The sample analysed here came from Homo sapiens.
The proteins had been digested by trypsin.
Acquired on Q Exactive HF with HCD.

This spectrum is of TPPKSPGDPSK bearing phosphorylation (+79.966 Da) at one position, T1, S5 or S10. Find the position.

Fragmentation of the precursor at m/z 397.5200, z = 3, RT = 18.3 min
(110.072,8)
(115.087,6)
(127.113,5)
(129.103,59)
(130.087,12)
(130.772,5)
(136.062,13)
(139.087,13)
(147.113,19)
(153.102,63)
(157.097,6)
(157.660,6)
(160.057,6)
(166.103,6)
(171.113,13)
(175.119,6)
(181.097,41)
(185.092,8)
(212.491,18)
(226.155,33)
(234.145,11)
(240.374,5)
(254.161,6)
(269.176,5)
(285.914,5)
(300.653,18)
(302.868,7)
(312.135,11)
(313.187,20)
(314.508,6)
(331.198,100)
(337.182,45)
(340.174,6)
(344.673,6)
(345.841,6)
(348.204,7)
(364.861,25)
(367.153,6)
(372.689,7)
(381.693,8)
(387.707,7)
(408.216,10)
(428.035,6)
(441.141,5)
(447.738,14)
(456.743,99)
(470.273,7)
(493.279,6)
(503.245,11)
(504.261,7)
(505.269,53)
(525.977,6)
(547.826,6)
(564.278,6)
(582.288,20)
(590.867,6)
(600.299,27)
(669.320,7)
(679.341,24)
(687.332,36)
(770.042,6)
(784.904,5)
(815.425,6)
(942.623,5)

The site turns out to be T1: T(+79.97)PPKSPGDPSK. Supporting ion data: y9++ at 456.743, y10++ at 505.269 and y7+ at 687.332. Fit: T1, not S5. Evidence: y3+ at 331.198, y9++ at 456.743 and y10++ at 505.269. Fits T1. Does not fit S10.

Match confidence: very strong
Peak labels:
- 129.103: y1-H2O+
- 130.087: y1-NH3+
- 147.113: y1+
- 157.097: y3-H2O++
- 166.103: y3++
- 181.097: b2-H3PO4+
- 185.092: internal SP
- 226.155: internal PK
- 234.145: y2+
- 300.653: y6++
- 313.187: y3-H2O+
- 331.198: y3+
- 337.182: y10+++
- 364.861: precursor-H3PO4+++
- 381.693: b8-H3PO4++
- 408.216: y8++
- 447.738: y9-H2O++
- 456.743: y9++
- 493.279: b5-H3PO4+
- 503.245: y5+
- 505.269: y10++
- 582.288: y6-H2O+
- 600.299: y6+
- 669.320: y7-H2O+
- 687.332: y7+
- 815.425: y8+